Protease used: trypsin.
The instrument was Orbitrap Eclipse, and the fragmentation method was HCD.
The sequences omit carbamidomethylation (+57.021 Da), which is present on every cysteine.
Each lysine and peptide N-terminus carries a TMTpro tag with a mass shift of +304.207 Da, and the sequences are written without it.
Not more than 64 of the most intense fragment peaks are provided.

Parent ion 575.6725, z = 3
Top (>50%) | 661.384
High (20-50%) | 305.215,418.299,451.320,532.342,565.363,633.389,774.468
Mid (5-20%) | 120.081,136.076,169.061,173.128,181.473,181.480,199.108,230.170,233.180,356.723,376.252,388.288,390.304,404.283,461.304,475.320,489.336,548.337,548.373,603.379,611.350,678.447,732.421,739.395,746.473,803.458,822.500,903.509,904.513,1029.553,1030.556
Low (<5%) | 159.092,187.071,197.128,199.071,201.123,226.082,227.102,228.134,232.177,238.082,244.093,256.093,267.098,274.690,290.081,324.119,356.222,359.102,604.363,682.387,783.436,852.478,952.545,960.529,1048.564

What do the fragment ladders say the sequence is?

The precursor, m/z 575.6725 with charge state 3+, has neutral mass 1723.996 Da.

y ladder, read from the C-terminal end, beginning with water plus a proton (19.018):
y1 451.320: +432.302 = K(+304.21)
y2 565.363: +114.043 = N
y3 678.447: +113.084 = L/I
y5 822.500: +144.053 = a gap consistent with G + S
Intact peptide (MH+) less the final y ion: 902.50 = an open gap

b ladder (N-terminus first), start = proton (1.007):
b1 418.299: +417.292 = L/I with the terminal +304.21
b2 532.342: +114.043 = N
b3 661.384: +129.042 = E
b4 774.468: +113.084 = L/I
b5 903.509: +129.041 = E
b6 960.529: +57.020 = G

Given the precursor mass, the b ion at 960.529 and the y ion at 678.447 break bonds that are 87.03 apart: S

The peptide comes out as LNEIEGSLNK, calculated mass 1723.997 Da. The ladders do not distinguish L from I.

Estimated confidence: almost certain
Peak assignments: {"661.384": "b3", "565.363": "y2", "451.320": "y1", "532.342": "b2", "305.215": "tag ion", "418.299": "b1", "774.468": "b4", "633.389": "a3", "390.304": "a1", "1030.556": "b7-H2O 13C", "548.337": "y2-NH3", "169.061": "int EG-H2O", "1029.553": "b7-H2O", "173.128": "int SL-CO", "678.447": "y3", "746.473": "a4", "822.500": "y5", "903.509": "b5", "960.529": "b6", "244.093": "int NE", "187.071": "int EG", "228.134": "int LN", "201.123": "int SL", "226.082": "int NE-H2O"}